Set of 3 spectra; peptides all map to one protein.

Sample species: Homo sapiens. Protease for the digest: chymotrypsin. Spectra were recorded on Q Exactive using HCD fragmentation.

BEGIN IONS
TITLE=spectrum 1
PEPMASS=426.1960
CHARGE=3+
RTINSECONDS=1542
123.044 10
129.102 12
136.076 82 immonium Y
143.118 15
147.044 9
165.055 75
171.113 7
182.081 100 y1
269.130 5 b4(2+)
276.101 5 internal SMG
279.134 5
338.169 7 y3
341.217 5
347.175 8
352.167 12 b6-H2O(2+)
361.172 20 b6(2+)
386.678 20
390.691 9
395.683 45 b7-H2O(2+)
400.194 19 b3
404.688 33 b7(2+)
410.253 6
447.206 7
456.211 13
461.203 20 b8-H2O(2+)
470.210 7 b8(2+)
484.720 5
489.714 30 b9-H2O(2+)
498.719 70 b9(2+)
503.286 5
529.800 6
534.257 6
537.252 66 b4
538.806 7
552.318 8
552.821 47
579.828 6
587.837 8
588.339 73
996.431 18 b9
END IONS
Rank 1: RQDHPSSMGVY
Match confidence: 99%

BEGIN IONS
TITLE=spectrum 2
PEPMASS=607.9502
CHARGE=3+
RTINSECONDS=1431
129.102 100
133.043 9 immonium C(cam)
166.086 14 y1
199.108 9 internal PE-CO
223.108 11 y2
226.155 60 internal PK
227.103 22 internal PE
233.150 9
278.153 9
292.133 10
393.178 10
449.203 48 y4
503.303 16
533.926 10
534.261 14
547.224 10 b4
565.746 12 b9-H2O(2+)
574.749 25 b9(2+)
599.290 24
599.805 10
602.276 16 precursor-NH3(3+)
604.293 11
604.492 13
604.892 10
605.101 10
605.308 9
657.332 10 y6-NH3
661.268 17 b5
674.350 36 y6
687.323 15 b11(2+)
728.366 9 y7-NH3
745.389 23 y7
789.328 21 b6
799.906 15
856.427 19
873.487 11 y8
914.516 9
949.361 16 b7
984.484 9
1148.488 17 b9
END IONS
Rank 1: RTEC[Carbamidomethyl]NQC[Carbamidomethyl]KAPKPEGF
Match confidence: 99%

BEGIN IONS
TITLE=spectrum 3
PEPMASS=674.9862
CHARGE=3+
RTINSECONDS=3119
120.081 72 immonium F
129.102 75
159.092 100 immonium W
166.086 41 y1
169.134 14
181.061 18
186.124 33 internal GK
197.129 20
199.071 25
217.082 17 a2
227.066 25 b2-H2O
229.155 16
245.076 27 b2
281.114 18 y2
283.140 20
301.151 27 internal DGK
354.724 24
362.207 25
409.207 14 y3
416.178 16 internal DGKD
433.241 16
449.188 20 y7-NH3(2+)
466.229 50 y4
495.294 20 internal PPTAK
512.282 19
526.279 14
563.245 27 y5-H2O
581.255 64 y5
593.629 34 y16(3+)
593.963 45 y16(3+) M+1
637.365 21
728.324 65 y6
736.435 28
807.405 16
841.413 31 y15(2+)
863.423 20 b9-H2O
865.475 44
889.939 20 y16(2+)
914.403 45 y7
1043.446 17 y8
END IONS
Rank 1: EDPPTAKAAVEWFDGKDF
Match confidence: 99%

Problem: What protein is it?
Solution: RNA-binding protein EWS (EWSR1, Q01844).

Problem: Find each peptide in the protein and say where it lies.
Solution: RQDHPSSMGVY (268-278), EDPPTAKAAVEWFDGKDF (418-435), RTECNQCKAPKPEGF (537-551).

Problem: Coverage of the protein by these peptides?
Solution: Together they cover 44 out of 656 residues (7%).